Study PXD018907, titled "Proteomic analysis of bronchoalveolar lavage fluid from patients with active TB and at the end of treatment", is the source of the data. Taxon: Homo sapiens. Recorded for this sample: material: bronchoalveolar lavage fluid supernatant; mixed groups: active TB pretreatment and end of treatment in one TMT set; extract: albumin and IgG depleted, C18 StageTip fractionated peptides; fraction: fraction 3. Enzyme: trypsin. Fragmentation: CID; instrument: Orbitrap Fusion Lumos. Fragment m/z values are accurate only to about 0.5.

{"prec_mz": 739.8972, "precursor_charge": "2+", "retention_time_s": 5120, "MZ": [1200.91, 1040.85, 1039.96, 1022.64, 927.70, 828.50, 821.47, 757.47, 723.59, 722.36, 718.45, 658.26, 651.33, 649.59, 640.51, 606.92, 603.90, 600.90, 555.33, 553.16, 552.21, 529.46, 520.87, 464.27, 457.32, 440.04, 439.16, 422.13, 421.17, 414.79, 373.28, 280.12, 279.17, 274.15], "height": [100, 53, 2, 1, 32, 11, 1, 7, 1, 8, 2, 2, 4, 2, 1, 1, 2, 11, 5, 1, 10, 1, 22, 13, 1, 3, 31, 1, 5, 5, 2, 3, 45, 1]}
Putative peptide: [TMT6plex]-GVAGGSVAVLC[Carbamidomethyl]PY
Certainty: almost certain
PTMs: a TMT 6/10/11-plex tag on the N-terminus and carbamidomethylation on C11
Chemical formula: C63[13C]4H108N15[15N]O19S
Precursor error: -0.2 ppm
Intensity explained: 41%
Bond coverage: 6 of 12
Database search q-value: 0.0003
Protein: Polymeric immunoglobulin receptor (PIGR, P01833)
Position in protein: 361-373
Species: Homo sapiens
Neutral mass: 1477.780 Da
Termini: one end was not made by the enzyme
Assigned peaks:
- y2, 279.17
- y3-H2O, 421.17
- y3-H2O iso1, 422.13
- y3, 439.16
- y3 iso1, 440.04
- b3, 457.32
- y4, 552.21
- y4 iso1, 553.16
- y5, 651.33
- y6, 722.36
- b7, 757.47
- b8, 828.50
- b9, 927.70